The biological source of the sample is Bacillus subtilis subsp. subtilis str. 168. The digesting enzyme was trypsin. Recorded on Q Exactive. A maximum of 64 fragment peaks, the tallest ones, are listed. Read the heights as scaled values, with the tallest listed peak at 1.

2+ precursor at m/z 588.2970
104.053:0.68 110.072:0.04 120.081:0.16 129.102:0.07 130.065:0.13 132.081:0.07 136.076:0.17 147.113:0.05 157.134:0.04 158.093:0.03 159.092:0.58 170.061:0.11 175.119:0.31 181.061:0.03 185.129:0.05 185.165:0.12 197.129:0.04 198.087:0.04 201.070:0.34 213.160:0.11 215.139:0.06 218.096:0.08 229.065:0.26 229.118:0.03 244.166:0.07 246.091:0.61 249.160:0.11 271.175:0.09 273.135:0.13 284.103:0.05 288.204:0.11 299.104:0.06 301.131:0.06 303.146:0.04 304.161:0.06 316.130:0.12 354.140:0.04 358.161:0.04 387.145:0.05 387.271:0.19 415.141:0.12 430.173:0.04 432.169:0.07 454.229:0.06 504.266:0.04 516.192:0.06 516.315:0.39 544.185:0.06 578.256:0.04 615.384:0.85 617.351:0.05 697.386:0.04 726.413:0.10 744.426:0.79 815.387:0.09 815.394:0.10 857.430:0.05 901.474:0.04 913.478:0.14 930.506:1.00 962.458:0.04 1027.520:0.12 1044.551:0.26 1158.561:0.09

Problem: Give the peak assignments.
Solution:
m/z 175.119: y1
m/z 288.204: y2
m/z 387.271: y3
m/z 516.315: y4
m/z 615.384: y5
m/z 744.426: y6
m/z 930.506: y7
m/z 1044.551: y8
m/z 246.091: b2
m/z 432.169: b3
m/z 158.093: y1-NH3
m/z 271.175: y2-NH3
m/z 726.413: y6-H2O
m/z 913.478: y7-NH3
m/z 1027.520: y8-NH3
m/z 229.065: b2-NH3
m/z 415.141: b3-NH3
m/z 544.185: b4-NH3
m/z 218.096: a2
m/z 185.165: internal-VI-CO
m/z 213.160: internal-VI
m/z 229.118: internal-EV
m/z 273.135: internal-NW-CO
m/z 301.131: internal-NW
m/z 316.130: internal-WE
m/z 358.161: internal-EVE
m/z 430.173: internal-NWE
m/z 104.053: Imm-M
m/z 159.092: Imm-W

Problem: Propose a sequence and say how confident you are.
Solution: MNWEVEVIR
Assignment confidence: 99%
Runners-up: -

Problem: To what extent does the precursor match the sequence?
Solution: Theory gives m/z 588.2975; the error is then -0.9 ppm.

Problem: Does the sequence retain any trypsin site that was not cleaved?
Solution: Zero missed sites.

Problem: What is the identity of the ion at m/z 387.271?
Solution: That's y3 at m/z 387.271, in other words the last 3 residues (VIR), charge 1+.